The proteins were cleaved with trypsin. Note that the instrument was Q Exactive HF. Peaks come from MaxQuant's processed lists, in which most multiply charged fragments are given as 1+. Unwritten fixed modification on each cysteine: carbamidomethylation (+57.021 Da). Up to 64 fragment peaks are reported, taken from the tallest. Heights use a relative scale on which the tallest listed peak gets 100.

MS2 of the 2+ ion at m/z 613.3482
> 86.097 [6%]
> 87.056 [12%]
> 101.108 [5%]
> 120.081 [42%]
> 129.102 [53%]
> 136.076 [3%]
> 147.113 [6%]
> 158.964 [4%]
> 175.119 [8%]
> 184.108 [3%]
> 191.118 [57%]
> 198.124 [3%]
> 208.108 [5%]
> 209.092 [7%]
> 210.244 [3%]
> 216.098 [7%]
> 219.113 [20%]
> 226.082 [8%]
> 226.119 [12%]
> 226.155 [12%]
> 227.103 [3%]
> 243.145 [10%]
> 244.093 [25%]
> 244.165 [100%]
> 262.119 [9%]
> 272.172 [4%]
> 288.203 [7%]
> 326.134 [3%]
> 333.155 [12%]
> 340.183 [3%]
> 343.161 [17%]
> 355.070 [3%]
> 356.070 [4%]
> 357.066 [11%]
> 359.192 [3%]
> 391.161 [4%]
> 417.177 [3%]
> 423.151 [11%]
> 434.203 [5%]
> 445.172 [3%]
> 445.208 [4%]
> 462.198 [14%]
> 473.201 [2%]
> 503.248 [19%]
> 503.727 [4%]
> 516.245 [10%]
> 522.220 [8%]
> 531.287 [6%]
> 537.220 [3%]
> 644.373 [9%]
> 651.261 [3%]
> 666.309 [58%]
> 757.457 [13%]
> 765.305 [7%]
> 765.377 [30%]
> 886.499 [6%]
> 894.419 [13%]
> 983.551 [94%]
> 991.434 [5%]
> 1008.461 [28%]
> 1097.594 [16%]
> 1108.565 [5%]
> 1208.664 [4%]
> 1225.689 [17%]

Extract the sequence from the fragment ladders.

The precursor, m/z 613.3482 with charge state 2+, has neutral mass 1224.682 Da.

y-ion series, C-terminus onward, starting at 19.018 (water plus a proton):
y1 175.119: +156.101 = R
y2 288.203: +113.084 = L/I
y4 531.287: +243.084 = a gap (could be D + Q, or E + N, or G + W, in either order)
y5 644.373: +113.086 = L/I
y6 757.457: +113.084 = L/I
y7 886.499: +129.042 = E
y8 983.551: +97.052 = P
y9 1097.594: +114.043 = N
Delta (MH+ - last y): 128.10 = K

Putting the steps together: KNPELL[243.084 Da]LR. This is not a full sequence. Each L may be isoleucine.

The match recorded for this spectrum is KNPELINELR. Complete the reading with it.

The gap of 243.084 is NE, calculated 243.086.
Calculated mass 1224.683 Da; observed 1224.682 Da.

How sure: 99%
Explained peaks:
- y8, 983.551
- parent, 1225.689
- y9, 1097.594
- y6, 757.457
- b2-NH3, 226.119
- imm N, 87.056
- b2, 243.145
- y5, 644.373
- y1, 175.119
- y2, 288.203
- y7, 886.499
- y4, 531.287
- imm L/I, 86.097
- a1, 101.108
- PEL internal, 340.183